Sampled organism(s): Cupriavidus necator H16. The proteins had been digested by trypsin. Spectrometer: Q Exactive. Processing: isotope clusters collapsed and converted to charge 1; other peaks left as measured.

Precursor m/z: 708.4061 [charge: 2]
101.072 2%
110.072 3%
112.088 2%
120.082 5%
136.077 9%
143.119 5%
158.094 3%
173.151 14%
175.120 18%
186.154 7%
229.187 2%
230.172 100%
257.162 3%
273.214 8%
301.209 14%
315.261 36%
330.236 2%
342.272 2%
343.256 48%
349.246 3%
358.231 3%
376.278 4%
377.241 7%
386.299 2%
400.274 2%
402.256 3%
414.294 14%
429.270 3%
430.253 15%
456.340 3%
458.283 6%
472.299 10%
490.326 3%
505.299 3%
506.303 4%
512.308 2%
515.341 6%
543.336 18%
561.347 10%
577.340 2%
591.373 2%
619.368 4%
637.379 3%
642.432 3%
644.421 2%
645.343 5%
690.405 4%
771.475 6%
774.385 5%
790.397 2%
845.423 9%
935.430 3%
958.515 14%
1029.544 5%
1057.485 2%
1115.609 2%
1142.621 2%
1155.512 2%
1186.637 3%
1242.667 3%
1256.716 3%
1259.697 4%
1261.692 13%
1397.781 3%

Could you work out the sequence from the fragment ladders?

Precursor m/z 708.4061, charge 2+, neutral mass 1414.798 Da.

The y ions, taken from the C-terminus, build up from water plus a proton (19.018):
y1 175.120: +156.102 = R
y 642.432: +467.312 = residues left unassigned
y 771.475: +129.043 = E
y 1115.609: +344.134 = residues left unassigned
The whole peptide (MH+) lies 300.20 above the last y ion, matching A with the terminal +229.16

Stepping through the b ions from the N-terminus, beginning from a proton (1.007):
b1 301.209: +300.202 = A with the terminal +229.16
b2 429.270: +128.061 = Q
b4 645.343: +216.073 = perhaps D + T, or E + S (order unknown)
b5 774.385: +129.042 = E
b6 845.423: +71.038 = A
b7 958.515: +113.092 = L/I
b8 1029.544: +71.029 = A
b9 1142.621: +113.077 = L/I
From: last b ion; to: whole peptide (MH+ - H2O); difference: 255.17 = perhaps R + V (order unknown)

Joining the ladders at b 1142.621 and y 175.120: 99.07 = V

Sequence with mass gaps: (+229.16)-AQ(216.073 Da)EALALVR. L is written for L/I.

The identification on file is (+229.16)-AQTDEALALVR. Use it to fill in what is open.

TD accounts for the 216.073 gap (calc. 216.075).
Its calculated mass is 1414.798 Da, and the precursor gives 1414.798.

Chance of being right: 99%
Marked peaks:
m/z 101.07: immonium Q
m/z 112.09: immonium R-NH3
m/z 158.09: y1-NH3+
m/z 175.12: y1+
m/z 230.17: cleaved tag
m/z 257.16: y2-NH3+
m/z 273.21: a1+
m/z 301.21: b1+
m/z 429.27: b2+
m/z 512.31: b3-H2O+
m/z 642.43: y6+
m/z 645.34: b4+
m/z 771.48: y7+
m/z 774.39: b5+
m/z 845.42: b6+
m/z 958.52: b7+
m/z 1029.54: b8+
m/z 1115.61: y10+
m/z 1142.62: b9+